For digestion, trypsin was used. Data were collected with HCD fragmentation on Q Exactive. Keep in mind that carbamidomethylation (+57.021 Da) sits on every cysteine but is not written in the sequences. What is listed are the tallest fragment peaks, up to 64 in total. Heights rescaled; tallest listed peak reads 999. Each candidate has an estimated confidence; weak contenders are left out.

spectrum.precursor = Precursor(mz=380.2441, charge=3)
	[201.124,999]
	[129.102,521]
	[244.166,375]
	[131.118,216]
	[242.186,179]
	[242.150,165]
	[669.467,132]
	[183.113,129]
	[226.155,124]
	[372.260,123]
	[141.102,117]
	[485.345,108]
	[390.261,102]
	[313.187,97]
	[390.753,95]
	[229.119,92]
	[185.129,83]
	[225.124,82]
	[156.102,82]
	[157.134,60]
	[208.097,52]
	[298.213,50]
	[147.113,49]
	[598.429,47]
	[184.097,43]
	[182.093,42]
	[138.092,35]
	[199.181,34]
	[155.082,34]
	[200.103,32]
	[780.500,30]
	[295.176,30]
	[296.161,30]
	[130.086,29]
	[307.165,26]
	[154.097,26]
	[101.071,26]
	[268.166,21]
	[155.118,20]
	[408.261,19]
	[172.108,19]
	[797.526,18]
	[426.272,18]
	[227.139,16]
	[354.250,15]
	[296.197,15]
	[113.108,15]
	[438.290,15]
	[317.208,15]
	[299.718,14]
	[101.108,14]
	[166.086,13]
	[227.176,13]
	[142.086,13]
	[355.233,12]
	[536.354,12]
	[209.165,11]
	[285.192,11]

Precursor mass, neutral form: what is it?
1137.710 Da, the result of (m/z minus 1.00728) times 3.

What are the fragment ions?
| m/z | ion |
|---|---|
| 101.07 | Q immonium |
| 101.11 | K immonium |
| 129.10 | y1-H2O |
| 130.09 | y1-NH3 |
| 147.11 | y1 |
| 157.13 | internal-AI-CO |
| 172.11 | internal-QA-CO |
| 185.13 | internal-AI |
| 199.18 | internal-LL-CO |
| 200.10 | internal-QA |
| 201.12 | a2 |
| 226.16 | y2-H2O |
| 227.14 | y2-NH3 |
| 227.18 | internal-LL |
| 229.12 | b2 |
| 242.15 | internal-LQ |
| 242.19 | internal-LK |
| 244.17 | y2 |
| 298.21 | internal-AIL |
| 299.72 | y5(2+) |
| 313.19 | internal-LQA |
| 354.25 | y3-H2O |
| 355.23 | y3-NH3 |
| 372.26 | y3 |
| 390.75 | y7-NH3(2+) |
| 426.27 | internal-LLQA |
| 485.35 | y4 |
| 598.43 | y5 |
| 669.47 | y6 |
| 780.50 | y7-NH3 |
| 797.53 | y7 |

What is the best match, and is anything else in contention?
DLLQAILKPK
How sure: 0.99

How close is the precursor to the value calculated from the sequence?
We calculate m/z 380.2447, so the error is -1.5 ppm.

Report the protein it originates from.
Paramyosin (A0A1I8H0I2), residues 443 to 452; it is shared, with other genes numbering 16.